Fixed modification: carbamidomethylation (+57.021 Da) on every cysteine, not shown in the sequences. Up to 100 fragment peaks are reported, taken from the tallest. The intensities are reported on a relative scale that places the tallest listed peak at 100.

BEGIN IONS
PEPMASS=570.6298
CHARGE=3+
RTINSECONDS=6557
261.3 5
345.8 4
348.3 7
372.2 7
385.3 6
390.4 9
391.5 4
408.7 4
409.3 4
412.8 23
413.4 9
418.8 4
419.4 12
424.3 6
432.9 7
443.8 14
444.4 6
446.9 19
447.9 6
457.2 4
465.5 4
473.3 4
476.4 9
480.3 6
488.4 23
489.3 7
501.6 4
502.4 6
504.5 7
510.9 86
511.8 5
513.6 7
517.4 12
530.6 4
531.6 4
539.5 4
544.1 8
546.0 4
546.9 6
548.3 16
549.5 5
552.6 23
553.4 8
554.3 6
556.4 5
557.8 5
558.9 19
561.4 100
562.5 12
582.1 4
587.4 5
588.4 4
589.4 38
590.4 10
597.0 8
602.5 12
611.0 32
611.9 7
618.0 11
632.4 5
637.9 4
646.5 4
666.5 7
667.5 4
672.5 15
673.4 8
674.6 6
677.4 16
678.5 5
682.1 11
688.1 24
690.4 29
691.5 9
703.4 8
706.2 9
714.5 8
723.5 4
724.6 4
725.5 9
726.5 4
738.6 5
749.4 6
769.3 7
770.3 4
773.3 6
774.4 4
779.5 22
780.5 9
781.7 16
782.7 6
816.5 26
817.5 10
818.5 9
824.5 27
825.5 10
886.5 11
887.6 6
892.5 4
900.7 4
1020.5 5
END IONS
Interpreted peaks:
261.3 y2+
348.3 y3+
419.4 y4+
548.3 y5+
677.4 y6+
824.5 y7+
412.8 y7++
1020.5 y9+
510.9 y9++
561.4 y10++
618.0 y11++
476.4 b4+
589.4 b5+
690.4 b6+
886.5 b8+
443.8 b8++
517.4 b9++
682.1 b12++
725.5 b13++
672.5 b6-H2O+
549.5 y5+ iso1
590.4 b5+ iso1
678.5 y6+ iso1
691.5 b6+ iso1
825.5 y7+ iso1
887.6 b8+ iso1
First choice: FSQILTPVFEEASNK
Posterior probability: 99%
Other contenders: none
Calculated mass: 1708.8672 Da
Error: +0.2 ppm
Matched intensity: 46%
Cleavages seen: 9 of 14
Residues whose order the peaks leave open: F1-I4, P7-V8, N14-K15

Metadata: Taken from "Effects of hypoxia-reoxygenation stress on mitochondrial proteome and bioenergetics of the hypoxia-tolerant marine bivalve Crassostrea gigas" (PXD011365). The sample derives from Magallana gigas. Gill mitochondria isolated; total proteins separated by 1D PAGE and in-gel trypsin digested (LTQ Orbitrap Classic), or phosphoproteins enriched with Pro-Q Diamond, short 1D PAGE cleanup, in-gel digestion, StageTips; C18 nanoLC, data-dependent CID MS/MS on LTQ Orbitrap Velos. The sample: material: gill mitochondria; extract: phosphoprotein-enriched mitochondrial proteins. Proteins were digested with trypsin. The fragmentation method was CID. Fragment tolerance: 0.5 m/z.